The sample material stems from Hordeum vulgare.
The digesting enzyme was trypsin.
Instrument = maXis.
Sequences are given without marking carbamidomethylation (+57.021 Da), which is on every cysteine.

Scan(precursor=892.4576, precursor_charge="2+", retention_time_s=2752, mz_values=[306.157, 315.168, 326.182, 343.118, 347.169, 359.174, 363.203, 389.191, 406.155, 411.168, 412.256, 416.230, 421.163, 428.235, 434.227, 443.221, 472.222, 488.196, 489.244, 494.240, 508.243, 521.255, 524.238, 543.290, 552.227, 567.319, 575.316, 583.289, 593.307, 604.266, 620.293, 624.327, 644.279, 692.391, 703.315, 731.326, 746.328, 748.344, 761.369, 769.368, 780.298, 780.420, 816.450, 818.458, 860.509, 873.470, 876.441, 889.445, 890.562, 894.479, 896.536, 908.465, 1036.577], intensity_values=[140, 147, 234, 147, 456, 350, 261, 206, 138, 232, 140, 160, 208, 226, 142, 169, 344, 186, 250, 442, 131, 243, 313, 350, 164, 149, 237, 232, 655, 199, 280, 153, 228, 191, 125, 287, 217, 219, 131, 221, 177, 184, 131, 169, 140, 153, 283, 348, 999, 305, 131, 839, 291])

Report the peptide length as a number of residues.
Number of residues: 15.

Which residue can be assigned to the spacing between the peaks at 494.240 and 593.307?
The spacing comes out at 99.067. That corresponds to valine (V), residue mass 99.068.

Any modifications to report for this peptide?
No, there is none to report.

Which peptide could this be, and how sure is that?
IFNNMQKPAFVFDGR
Assignment confidence: 99%
Other possibilities: n/a

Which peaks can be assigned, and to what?
- y8, 908.465
- y5, 593.307
- y3, 347.169
- y4, 494.240
- b4-NH3, 472.222
- y9, 1036.577
- b6-NH3, 731.326
- b7, 876.441
- b5, 620.293
- b4, 489.244
- b6, 748.344
- internal NNMQ, 488.196

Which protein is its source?
UDP-glucose 6-dehydrogenase (LOC123447527, F2CQH5), residues 433 to 447.

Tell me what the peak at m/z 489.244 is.
The ion b4 gives the peak at m/z 489.244; it corresponds to the first 4 residues (IFNN), charge 1+.

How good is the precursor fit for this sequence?
The mass error is +7.3 ppm, as the calculated m/z is 892.4511.

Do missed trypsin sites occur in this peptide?
No.